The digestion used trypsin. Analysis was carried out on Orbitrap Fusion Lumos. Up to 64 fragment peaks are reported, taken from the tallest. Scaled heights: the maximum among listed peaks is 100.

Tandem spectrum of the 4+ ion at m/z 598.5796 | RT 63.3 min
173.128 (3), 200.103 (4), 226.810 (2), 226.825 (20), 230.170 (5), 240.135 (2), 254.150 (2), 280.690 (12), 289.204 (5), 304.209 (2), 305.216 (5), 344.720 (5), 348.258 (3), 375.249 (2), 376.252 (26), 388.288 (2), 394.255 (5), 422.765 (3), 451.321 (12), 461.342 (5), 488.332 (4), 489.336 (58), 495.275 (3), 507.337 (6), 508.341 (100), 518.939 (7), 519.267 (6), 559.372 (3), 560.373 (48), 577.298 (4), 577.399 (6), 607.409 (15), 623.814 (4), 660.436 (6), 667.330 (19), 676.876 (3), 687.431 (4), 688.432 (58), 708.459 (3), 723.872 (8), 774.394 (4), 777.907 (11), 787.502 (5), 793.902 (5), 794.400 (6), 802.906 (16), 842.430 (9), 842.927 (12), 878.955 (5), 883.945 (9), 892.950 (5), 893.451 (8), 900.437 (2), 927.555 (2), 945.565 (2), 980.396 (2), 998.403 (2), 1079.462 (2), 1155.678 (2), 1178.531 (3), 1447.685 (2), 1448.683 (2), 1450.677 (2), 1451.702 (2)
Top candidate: (tmtpro)-AIAQVGTISANSDETVGK(tmtpro) with a sodium ion in place of a proton (+21.982 Da) (unlocalised) (confidence 90%)
Marked peaks:
451.321 → y1
508.341 → y2
607.409 → y3
304.209 → y3 2+
708.459 → y4
623.814 → y9 2+
667.330 → y10 2+
723.872 → y11 2+
774.394 → y12 2+
802.906 → y13 2+
376.252 → b1
489.336 → b2
560.373 → b3
688.432 → b4
787.502 → b5
945.565 → b7
793.902 → y13-H2O 2+
794.400 → y13-NH3 2+
927.555 → b7-H2O
348.258 → a1
461.342 → a2
660.436 → a4
200.103 → int AQ
305.216 → tag ion